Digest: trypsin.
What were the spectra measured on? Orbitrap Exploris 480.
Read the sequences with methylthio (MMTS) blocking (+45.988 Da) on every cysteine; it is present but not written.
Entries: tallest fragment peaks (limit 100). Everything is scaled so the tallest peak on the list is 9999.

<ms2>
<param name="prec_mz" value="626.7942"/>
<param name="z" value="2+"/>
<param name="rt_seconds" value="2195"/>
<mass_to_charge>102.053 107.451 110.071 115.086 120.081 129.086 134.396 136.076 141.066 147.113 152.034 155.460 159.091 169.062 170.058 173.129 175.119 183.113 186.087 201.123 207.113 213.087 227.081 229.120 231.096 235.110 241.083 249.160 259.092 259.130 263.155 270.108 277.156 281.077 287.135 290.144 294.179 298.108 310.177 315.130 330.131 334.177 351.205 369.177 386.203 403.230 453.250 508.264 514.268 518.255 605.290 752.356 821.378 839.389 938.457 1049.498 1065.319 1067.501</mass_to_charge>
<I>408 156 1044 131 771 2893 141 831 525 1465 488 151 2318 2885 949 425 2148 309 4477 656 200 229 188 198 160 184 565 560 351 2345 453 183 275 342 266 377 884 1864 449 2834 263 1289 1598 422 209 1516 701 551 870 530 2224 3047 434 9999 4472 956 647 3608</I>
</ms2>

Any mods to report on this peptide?
No modification to report.

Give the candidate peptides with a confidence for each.
GQEVSFSDIDR
Estimated confidence: confident

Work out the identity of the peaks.
175.119 → y1
290.144 → y2
403.230 → y3
518.255 → y4
605.290 → y5
752.356 → y6
839.389 → y7
938.457 → y8
1067.501 → y9
186.087 → b2
315.130 → b3
386.203 → y3-NH3
821.378 → y7-H2O
1049.498 → y9-H2O
169.062 → b2-NH3
287.135 → a3
201.123 → int EV-CO
229.120 → int EV
334.177 → int VSF
120.081 → imm F

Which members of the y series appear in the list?
y1, y2, y3, y4, y5, y6, y7, y8 and y9.